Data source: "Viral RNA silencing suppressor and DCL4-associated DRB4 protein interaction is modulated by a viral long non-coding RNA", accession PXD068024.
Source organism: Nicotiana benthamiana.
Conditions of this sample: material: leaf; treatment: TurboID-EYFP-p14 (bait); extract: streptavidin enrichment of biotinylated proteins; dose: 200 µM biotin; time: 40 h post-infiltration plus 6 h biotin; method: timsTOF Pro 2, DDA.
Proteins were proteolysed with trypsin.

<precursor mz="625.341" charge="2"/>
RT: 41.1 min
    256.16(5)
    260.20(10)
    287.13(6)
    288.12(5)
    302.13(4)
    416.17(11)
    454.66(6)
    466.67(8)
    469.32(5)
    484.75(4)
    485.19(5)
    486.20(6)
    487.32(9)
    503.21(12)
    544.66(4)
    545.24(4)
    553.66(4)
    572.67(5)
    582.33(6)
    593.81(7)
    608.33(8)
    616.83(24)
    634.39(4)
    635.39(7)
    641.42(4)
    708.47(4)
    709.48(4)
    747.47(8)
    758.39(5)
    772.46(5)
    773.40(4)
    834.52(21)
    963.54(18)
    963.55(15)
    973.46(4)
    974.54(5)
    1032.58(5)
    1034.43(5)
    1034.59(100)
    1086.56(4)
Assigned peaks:
ion	m/z
y(2)	260.20
y(4)	487.32
y(5)	634.39
y(6)	747.47
y(7)	834.52
y(8)	963.55
y(9)	1034.59
b(4)	416.17
b(5)	503.21
b(5)-H2O	485.19
b(9)-NH3	973.46
p-NH3²⁺	616.83
int AES	288.12
Candidate: SQAESIFNLIK, 0.99
Modified residues: none
Formula: C56H92N14O18
Theoretical neutral mass: 1248.6714 Da
Share of listed intensity explained: 60%
Bond coverage: 7 of 10
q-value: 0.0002
Precursor neutral mass: 1248.667 Da
Residues whose order the peaks leave open: S1-Q2, N8-L9, I10-K11